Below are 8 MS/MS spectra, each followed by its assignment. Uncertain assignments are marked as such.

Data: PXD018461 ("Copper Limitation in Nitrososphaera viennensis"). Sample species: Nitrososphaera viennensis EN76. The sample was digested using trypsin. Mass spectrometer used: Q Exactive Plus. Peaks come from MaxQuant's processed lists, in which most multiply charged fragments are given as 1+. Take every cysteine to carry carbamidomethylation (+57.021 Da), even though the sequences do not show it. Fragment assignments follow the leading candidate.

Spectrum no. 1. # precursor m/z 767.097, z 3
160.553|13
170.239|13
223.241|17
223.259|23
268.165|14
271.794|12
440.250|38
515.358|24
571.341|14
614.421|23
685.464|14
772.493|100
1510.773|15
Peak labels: 515.358 -> y5; 614.421 -> y6 +V; 685.464 -> y7 +A; 772.493 -> y8 +S; 571.341 -> b6; 268.165 -> b3-H2O; 440.250 -> b5-H2O; 1510.773 -> b15-NH3
Matches:
1) ATLTALGTQIEAEDISAVLAAIK (60%)
2) anything else (40%)

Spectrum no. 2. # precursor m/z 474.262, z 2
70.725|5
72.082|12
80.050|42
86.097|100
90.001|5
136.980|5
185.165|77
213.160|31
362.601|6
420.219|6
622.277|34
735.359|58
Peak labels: 420.219 -> y4; 622.277 -> y6 +SD; 735.359 -> y7 +I; 213.160 -> b2 +LV; 185.165 -> a2; 72.082 -> Imm-V; 86.097 -> Imm-L/I
Matches:
1) LVISDSTGR (90%)
Elemental formula: C39H70N12O15
Order not fixed by the main ion series: L1-V2, S4-D5, S6-R9

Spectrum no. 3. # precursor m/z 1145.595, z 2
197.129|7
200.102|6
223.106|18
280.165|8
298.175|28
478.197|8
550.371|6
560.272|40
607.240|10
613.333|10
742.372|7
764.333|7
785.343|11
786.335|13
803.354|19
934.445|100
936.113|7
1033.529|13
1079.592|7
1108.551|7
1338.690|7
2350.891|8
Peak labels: 934.445 -> y8; 1033.529 -> y9 +V; 200.102 -> b3 +AAG; 613.333 -> b7; 742.372 -> b8 +E; 280.165 -> PVT-H2O internal; 298.175 -> PVT internal; 560.272 -> PVTFD internal
Matches:
1) AAGTAQIESTLTLVPVTFDNEI (60%)
2) anything else (40%)

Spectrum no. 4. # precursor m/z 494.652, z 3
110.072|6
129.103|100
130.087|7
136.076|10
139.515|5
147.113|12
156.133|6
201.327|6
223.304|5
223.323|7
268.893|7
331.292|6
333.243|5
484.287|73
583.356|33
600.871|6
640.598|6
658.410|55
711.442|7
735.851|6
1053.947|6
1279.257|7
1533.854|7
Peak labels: 147.113 -> y1 +K; 658.410 -> y6; 484.287 -> b4; 583.356 -> b5 +V; 129.103 -> y1-H2O; 130.087 -> y1-NH3
Matches:
1) RIVDVKIPTLTVK (90%)
Elemental formula: C68H124N18O18
Order not fixed by the main ion series: R1-D4, K6-I7, P8-V12

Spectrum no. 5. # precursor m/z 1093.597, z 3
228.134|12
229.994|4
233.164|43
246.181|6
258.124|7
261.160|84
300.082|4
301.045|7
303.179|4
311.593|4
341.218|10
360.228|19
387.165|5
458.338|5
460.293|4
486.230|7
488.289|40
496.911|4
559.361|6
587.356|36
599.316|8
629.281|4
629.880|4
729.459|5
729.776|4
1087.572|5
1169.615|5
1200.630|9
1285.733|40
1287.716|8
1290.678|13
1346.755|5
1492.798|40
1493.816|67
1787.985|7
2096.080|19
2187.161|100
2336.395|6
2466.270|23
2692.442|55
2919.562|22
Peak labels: 246.181 -> y2 +VK; 458.338 -> y4 +LV; 729.459 -> y6 +RD; 1492.798 -> y13; 2466.270 -> y21; 2692.442 -> y23 +II; 2919.562 -> y25 +QV; 261.160 -> b2 +FL; 360.228 -> b3 +V; 488.289 -> b4 +Q; 587.356 -> b5 +V; 233.164 -> a2; 460.293 -> a4; 559.361 -> a5; 228.134 -> VQ internal; 341.218 -> LVQ internal
Matches:
1) FLVQVIIENKPYINDPEGETIHRDLVVK (90%)
Elemental formula: C150H240N38O44
Order not fixed by the main ion series: F1-L2, E8-D15, P16-H22, R23-D24, L25-V26, V27-K28

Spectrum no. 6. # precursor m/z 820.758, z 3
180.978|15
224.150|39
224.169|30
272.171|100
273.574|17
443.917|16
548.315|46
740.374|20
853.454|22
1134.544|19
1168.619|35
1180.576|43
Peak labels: 272.171 -> y2 +PR; 548.315 -> y4 +YL; 1180.576 -> y10; 740.374 -> b6; 853.454 -> b7 +I
Matches:
1) VHFLNEIISGGLSADIMDYLPR (60%)
2) anything else (40%)

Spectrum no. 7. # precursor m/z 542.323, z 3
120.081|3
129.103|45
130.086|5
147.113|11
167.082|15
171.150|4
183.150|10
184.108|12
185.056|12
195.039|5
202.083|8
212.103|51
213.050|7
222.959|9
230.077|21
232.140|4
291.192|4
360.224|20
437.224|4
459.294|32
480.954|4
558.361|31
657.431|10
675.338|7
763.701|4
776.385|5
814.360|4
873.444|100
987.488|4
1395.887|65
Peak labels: 147.113 -> y1 +K; 360.224 -> y4 +GGV; 459.294 -> y5 +V; 558.361 -> y6 +V; 657.431 -> y7 +V; 1395.887 -> y13; 230.077 -> b2 +DN; 129.103 -> y1-H2O; 130.086 -> y1-NH3; 213.050 -> b2-NH3; 202.083 -> a2; 184.108 -> NP-CO internal; 212.103 -> NP internal; 120.081 -> Imm-F
Matches:
1) DNPIRPFKVVVGGVK (90%)
Elemental formula: C75H125N21O19
Order not fixed by the main ion series: D1-N2, P3-K8, G12-V14

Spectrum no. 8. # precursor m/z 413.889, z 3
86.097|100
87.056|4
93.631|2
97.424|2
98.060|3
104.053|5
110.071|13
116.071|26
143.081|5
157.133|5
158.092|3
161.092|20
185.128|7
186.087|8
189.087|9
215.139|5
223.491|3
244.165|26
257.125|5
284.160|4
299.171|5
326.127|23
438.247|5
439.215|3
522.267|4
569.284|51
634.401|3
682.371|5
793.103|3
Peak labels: 244.165 -> y2 +PK; 438.247 -> y4 +GH; 569.284 -> y5 +M; 682.371 -> y6 +I; 189.087 -> b2 +ST; 284.160 -> b3-H2O; 161.092 -> a2; 157.133 -> LA-CO internal; 158.092 -> AN-CO internal; 185.128 -> LA internal; 186.087 -> AN internal; 215.139 -> TL internal; 257.125 -> ANA internal; 299.171 -> LAN internal; 326.127 -> MGH internal; 439.215 -> IMGH internal; 86.097 -> Imm-L/I; 87.056 -> Imm-N; 104.053 -> Imm-M; 110.071 -> Imm-H
Matches:
1) STLANAIMGHPK (90%)
Elemental formula: C53H90N16O16S
Order not fixed by the main ion series: S1-T2, L3-A6, G9-H10, P11-K12